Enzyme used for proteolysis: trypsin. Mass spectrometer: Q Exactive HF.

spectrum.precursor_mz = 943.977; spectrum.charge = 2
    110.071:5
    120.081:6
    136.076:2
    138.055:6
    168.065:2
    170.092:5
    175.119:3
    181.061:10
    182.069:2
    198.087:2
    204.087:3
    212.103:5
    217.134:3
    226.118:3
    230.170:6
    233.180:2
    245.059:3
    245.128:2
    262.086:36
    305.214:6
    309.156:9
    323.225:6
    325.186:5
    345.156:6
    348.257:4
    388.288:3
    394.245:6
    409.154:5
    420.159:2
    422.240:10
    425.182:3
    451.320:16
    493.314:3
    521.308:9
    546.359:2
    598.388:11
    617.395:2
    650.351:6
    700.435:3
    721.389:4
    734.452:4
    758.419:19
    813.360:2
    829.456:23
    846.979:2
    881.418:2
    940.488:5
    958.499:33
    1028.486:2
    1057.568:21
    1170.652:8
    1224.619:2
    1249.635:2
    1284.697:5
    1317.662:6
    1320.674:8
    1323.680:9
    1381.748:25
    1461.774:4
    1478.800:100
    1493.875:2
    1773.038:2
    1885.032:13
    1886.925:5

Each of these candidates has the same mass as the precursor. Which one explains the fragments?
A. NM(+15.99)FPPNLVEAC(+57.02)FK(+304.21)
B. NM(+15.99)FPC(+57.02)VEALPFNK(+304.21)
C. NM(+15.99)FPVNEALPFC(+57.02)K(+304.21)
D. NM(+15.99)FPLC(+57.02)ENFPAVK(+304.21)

A.

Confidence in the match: 99%
Peaks accounted for: 120.081 imm(F); 198.087 b2-CH4SO; 212.103 PN internal; 217.134 FP-CO internal; 245.059 b2-NH3; 245.128 FP internal; 262.086 b2; 305.214 whole tag; 309.156 PPN internal; 325.186 PNL internal; 345.156 b3-CH4SO; 409.154 b3; 422.240 PPNL internal; 451.320 y1; 521.308 PPNLV internal; 598.388 y2; 650.351 PPNLVE internal; 758.419 y3; 813.360 b7-NH3; 829.456 y4; 940.488 y5-H2O; 958.499 y5; 1057.568 y6; 1170.652 y7; 1284.697 y8; 1381.748 y9; 1461.774 y10-NH3; 1478.800 y10